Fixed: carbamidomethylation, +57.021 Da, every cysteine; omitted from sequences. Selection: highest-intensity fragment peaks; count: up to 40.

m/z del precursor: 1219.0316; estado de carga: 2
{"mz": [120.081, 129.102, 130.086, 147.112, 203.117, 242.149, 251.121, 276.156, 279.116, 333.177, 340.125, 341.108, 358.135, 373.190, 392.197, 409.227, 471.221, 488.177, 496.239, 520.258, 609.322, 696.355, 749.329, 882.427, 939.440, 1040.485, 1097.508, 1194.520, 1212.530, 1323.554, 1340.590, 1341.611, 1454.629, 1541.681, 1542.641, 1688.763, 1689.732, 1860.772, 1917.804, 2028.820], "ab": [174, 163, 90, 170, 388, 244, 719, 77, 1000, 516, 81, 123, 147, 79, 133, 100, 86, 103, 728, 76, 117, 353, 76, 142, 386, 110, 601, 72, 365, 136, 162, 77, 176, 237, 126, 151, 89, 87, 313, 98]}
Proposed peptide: FMIQGGDFSNQN[+0.9840]GTGGESIYGEK
Assignment confidence: 0.99
Competing matches: nothing close
Calculated mass: 2436.0540 Da; Cleavages seen: 19 of 22; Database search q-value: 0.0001; Protein's organism: Mus musculus; Precursor neutral mass: 2436.049 Da; Residues the ladder does not order: F1-M2, G6-D7, G16-E17
Fragment ions:
| m/z | ion |
|---|---|
| 120.08 | immonium F |
| 129.10 | y1-H2O |
| 130.09 | y1-NH3 |
| 147.11 | y1 |
| 242.15 | int(IQ) |
| 251.12 | a2 |
| 276.16 | y2 |
| 279.12 | b2 |
| 333.18 | y3 |
| 358.14 | int(NQN[+0.9840]) |
| 373.19 | int(MIQ) |
| 392.20 | b3 |
| 496.24 | y4 |
| 520.26 | b4 |
| 609.32 | y5 |
| 696.36 | y6 |
| 749.33 | b7 |
| 882.43 | y8 |
| 939.44 | y9 |
| 1040.49 | y10 |
| 1097.51 | y11 |
| 1194.52 | y12-H2O |
| 1212.53 | y12 |
| 1340.59 | y13 |
| 1454.63 | y14 |
| 1541.68 | y15 |
| 1860.77 | y18 |
| 1917.80 | y19 |
| 2028.82 | y20-NH3 |

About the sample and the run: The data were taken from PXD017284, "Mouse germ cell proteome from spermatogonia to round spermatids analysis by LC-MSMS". The specimen is from Mus musculus. Enzymatic digestion was performed using trypsin. The fragmentation method was HCD, and the measurements were made on Q Exactive HF.